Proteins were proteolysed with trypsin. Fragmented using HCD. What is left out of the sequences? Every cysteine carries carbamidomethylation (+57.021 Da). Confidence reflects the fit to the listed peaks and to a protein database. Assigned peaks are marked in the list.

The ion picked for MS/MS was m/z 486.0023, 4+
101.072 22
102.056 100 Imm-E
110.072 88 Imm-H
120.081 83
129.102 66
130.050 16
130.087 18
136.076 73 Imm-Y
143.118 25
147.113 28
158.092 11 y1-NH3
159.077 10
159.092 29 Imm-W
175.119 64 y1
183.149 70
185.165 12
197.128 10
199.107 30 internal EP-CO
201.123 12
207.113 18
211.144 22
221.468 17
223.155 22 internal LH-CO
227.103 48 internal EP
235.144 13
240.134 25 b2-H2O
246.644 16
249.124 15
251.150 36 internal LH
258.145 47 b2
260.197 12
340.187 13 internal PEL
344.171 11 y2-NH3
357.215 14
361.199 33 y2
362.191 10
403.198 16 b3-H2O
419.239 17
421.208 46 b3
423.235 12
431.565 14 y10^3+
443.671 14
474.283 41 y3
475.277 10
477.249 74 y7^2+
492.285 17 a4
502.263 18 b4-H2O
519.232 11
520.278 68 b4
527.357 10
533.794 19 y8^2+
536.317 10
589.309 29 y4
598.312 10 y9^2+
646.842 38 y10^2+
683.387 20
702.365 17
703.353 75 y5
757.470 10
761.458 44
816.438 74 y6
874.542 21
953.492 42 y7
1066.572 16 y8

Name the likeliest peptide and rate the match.
KEYVEPELHINDLWR [confident]